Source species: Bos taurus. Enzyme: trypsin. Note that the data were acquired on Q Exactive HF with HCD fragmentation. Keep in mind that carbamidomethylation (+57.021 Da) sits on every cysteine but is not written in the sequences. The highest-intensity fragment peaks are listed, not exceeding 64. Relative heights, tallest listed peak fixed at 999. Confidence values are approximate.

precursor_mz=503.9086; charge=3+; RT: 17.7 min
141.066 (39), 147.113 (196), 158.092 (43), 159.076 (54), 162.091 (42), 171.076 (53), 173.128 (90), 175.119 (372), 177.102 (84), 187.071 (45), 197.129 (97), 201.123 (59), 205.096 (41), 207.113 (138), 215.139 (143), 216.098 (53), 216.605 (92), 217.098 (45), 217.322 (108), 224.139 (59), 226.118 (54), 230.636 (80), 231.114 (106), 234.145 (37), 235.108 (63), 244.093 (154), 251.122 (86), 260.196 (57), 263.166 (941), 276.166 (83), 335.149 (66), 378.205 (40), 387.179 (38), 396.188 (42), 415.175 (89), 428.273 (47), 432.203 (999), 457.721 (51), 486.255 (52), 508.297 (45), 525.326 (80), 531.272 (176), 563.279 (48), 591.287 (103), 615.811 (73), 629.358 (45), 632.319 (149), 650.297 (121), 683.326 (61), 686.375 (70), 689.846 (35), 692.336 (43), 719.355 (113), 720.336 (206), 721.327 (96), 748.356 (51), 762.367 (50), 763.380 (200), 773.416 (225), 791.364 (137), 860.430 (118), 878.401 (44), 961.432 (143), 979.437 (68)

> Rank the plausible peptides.
TGRFEEASTVPCR - 0.99

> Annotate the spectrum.
432.203: y3+, 175.119: y1+, 720.336: b6+, 531.272: y4+, 632.319: y5+, 961.432: b9-H2O+, 791.364: b7+, 719.355: y6+, 591.287: b5+, 216.605: y3++, 415.175: y3-NH3+, 335.149: y2+, 159.076: b2+, 878.401: b8+, 692.336: a6+, 158.092: b3++, 396.188: b7++, 141.066: b2-H2O+, 387.179: b7-H2O++